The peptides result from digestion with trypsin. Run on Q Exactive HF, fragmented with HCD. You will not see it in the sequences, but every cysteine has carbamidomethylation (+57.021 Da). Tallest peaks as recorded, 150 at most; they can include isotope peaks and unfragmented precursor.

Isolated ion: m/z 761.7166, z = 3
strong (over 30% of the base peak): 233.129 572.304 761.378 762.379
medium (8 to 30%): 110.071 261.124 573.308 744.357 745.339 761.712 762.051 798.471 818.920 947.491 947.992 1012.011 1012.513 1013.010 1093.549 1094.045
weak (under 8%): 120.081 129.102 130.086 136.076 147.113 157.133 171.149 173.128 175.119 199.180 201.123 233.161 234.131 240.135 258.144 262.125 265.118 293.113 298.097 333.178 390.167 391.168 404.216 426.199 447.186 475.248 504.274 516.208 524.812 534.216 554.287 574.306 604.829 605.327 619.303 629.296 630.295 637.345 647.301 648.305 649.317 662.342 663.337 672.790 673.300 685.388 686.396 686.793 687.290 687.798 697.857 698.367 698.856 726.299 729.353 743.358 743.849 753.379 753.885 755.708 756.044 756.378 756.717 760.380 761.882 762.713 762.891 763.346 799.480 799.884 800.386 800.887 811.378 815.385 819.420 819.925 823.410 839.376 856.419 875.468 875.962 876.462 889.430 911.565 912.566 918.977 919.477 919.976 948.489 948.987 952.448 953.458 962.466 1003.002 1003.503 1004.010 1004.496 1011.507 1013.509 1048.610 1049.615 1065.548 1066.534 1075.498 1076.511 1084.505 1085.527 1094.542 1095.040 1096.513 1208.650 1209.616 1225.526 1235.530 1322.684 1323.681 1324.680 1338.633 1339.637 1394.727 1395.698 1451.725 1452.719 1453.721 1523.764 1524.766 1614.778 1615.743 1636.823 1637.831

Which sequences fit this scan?
PYEGSILEADCHILIPAAGEK (prob. 99%)

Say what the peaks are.
- 110.071: H immonium
- 129.102: y1-H2O
- 130.086: y1-NH3
- 136.076: Y immonium
- 147.113: y1
- 173.128: int SI-CO
- 201.123: int SI
- 233.129: a2
- 234.131: a2 isotope
- 240.135: int PAA
- 258.144: y2-H2O
- 261.124: b2
- 262.125: b2 isotope
- 265.118: int YE-CO
- 293.113: int YE
- 298.097: int CH
- 333.178: y3
- 390.167: b3
- 391.168: b3 isotope
- 404.216: y4
- 426.199: int PAAGE
- 447.186: b4
- 475.248: y5
- 516.208: b5-H2O
- 524.812: y10²⁺
- 534.216: b5
- 554.287: y6-H2O
- 572.304: y6
- 573.308: y6 isotope
- 574.306: y6 2nd isotope
- 604.829: y11²⁺
- 605.327: y11²⁺ isotope
- 629.296: b6-H2O
- 630.295: b6-H2O isotope
- 647.301: b6
- 662.342: y12²⁺
- 685.388: y7
- 686.396: y7 isotope
- 686.793: b12²⁺
- 687.290: b12²⁺ isotope
- 697.857: y13²⁺
- 753.379: y14-H2O²⁺
- 753.885: y14-H2O²⁺ isotope
- 755.708: prec-H2O³⁺
- 756.044: prec-H2O³⁺ isotope
- 756.378: prec-H2O³⁺ 2nd isotope
- 756.717: prec-H2O³⁺ 3rd isotope
- 761.712: prec³⁺
- 762.051: prec³⁺ isotope
- 798.471: y8
- 799.480: y8 isotope
- 799.884: b14²⁺
- 800.386: b14²⁺ isotope
- 800.887: b14²⁺ 2nd isotope
- 818.920: y15²⁺
- 819.420: y15²⁺ isotope
- 819.925: y15²⁺ 2nd isotope
- 856.419: b15²⁺
- 875.468: y16²⁺
- 875.962: y16²⁺ isotope
- 876.462: y16²⁺ 2nd isotope
- 889.430: b8
- 911.565: y9
- 912.566: y9 isotope
- 918.977: y17²⁺
- 919.477: y17²⁺ isotope
- 919.976: y17²⁺ 2nd isotope
- 947.491: y18²⁺
- 947.992: y18²⁺ isotope
- 948.489: y18²⁺ 2nd isotope
- 948.987: y18²⁺ 3rd isotope
- 1003.002: y19-H2O²⁺
- 1003.503: y19-NH3²⁺
- 1004.010: y19-NH3²⁺ isotope
- 1012.011: y19²⁺
- 1012.513: y19²⁺ isotope
- 1013.010: y19²⁺ 2nd isotope
- 1013.509: y19²⁺ 3rd isotope
- 1048.610: y10
- 1049.615: y10 isotope
- 1075.498: b10
- 1076.511: b10 isotope
- 1093.549: y20²⁺
- 1094.045: y20²⁺ isotope
- 1094.542: y20²⁺ 2nd isotope
- 1095.040: y20²⁺ 3rd isotope
- 1208.650: y11
- 1235.530: b11
- 1323.681: y12
- 1324.680: y12 isotope
- 1394.727: y13
- 1523.764: y14
- 1524.766: y14 isotope
- 1636.823: y15
- 1637.831: y15 isotope

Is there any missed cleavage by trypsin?
None were missed.